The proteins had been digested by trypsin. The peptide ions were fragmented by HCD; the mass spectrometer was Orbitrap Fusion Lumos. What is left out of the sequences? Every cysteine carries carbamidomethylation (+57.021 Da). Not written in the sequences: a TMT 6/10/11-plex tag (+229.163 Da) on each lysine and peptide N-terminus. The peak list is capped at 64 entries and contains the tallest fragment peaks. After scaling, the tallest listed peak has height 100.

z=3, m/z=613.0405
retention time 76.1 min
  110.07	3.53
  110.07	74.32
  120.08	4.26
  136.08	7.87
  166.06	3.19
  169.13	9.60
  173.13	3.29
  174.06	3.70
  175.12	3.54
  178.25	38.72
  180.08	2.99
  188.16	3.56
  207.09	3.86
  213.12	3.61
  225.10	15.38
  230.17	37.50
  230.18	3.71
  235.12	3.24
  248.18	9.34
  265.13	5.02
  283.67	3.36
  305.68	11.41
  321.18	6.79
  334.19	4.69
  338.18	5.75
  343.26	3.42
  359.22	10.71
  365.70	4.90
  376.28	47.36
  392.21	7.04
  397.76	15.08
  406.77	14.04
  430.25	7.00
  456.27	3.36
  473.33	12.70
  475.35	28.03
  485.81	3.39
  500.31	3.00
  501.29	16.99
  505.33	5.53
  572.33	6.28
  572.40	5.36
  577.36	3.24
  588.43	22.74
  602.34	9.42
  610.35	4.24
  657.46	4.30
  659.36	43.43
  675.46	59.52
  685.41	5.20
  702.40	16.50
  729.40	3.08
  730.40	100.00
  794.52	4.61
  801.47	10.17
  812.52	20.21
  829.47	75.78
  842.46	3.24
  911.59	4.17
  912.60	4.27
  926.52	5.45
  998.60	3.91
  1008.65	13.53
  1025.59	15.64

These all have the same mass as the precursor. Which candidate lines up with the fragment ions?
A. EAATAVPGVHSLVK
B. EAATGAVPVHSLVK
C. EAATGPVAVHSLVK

Option B. Matched fragment ions of the b and y series: 13 for A, 17 for B and 14 for C.

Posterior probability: 99%
Peak labels: imm H (110.07), HS-H2O internal (207.09), HS internal (225.10), intact tag (230.17), PVH internal (334.19), HSL internal (338.18), b1 (359.22), y1 (376.28), y5-H2O 2+ (397.76), y5 2+ (406.77), b2 (430.25), y2 (475.35), b3 (501.29), y3 (588.43), b4 (602.34), y4-H2O (657.46), b5 (659.36), y4 (675.46), a6 (702.40), b6 (730.40), y5-H2O (794.52), a7 (801.47), y5 (812.52), b7 (829.47), y6 (911.59), y6 isotope (912.60), b8 (926.52), y7 (1008.65), b9 (1025.59)